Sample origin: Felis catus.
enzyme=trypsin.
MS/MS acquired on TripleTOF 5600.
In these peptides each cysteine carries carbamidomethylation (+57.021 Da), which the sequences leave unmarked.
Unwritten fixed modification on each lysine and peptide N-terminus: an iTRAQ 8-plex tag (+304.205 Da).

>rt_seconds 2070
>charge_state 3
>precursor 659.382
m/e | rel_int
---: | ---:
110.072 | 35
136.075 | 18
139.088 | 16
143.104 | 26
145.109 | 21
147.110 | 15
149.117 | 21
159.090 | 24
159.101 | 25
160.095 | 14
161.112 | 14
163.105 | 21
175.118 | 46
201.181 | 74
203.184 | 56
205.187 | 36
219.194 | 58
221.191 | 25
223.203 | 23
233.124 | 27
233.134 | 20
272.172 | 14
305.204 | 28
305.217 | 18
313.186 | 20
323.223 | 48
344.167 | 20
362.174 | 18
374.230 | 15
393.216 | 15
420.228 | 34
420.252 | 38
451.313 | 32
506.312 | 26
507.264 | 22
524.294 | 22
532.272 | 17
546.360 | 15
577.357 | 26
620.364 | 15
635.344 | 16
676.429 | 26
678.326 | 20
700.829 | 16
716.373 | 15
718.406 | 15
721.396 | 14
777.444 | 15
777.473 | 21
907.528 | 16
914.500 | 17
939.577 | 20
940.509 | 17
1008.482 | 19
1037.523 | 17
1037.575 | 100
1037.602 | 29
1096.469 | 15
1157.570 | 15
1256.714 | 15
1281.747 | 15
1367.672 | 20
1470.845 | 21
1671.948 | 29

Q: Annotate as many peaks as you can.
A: 175.12 [y1 +R], 506.31 [y4 +LAF], 577.36 [y5 +A], 777.47 [y7 +TV], 940.51 [y8 +Y], 1037.58 [y9 +P], 507.26 [b2 +DS], 939.58 [b3 +K], 1470.85 [b8], 362.17 [int(PYT)], 136.08 [Imm-Y]

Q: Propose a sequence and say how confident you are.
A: DSKPYTVALAFR [secure, 99%]

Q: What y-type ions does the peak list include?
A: y1, y4, y5, y7, y8 and y9.

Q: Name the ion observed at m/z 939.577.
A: The ion observed at m/z 939.577 is b3. It represents the first 3 residues (DSK), charge 1+.